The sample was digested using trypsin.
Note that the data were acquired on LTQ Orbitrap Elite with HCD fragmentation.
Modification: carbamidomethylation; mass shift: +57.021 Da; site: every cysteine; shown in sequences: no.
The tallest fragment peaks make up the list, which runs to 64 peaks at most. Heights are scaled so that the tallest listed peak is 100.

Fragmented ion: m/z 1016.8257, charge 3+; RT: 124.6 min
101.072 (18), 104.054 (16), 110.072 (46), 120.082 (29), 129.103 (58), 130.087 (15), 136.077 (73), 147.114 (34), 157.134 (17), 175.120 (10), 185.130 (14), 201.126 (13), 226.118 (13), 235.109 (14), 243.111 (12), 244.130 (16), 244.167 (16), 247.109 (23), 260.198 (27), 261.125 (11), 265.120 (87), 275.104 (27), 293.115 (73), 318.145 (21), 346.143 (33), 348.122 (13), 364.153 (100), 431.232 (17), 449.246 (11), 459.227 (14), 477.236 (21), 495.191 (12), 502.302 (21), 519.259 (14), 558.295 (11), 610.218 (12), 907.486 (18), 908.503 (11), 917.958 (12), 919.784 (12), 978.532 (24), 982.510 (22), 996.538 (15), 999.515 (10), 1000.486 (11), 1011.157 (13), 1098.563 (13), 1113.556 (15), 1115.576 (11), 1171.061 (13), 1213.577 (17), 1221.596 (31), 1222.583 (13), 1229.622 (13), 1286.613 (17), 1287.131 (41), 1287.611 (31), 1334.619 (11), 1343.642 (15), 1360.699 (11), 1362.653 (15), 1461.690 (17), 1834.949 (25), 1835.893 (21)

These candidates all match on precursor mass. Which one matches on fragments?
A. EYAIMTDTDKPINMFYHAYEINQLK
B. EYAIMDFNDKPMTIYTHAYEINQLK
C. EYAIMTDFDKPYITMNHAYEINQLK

It is C, EYAIMTDFDKPYITMNHAYEINQLK.

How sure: 0.99
Peak labels: Q immonium (101.072); M immonium (104.054); H immonium (110.072); F immonium (120.082); y1-H2O (129.103); y1-NH3 (130.087); Y immonium (136.077); y1 (147.114); int. AI-CO (157.134); int. AI (185.130); int. YA (235.109); int. NQ (243.111); int. DK (244.130); y2 (260.198); int. PY (261.125); a2 (265.120); b2-H2O (275.104); b2 (293.115); b3-H2O (346.143); int. MTD (348.122); b3 (364.153); b4-H2O (459.227); b4 (477.236); int. MTDF (495.191); y4 (502.302); y9++ (558.295); y7 (907.486); y15++ (917.958); y8 (978.532); precursor-NH3+++ (1011.157); y9-NH3 (1098.563); y9 (1115.576); y10 (1229.622); y21++ (1286.613); y22-NH3++ (1334.619); y11-NH3 (1343.642); y12 (1461.690); y15 (1834.949)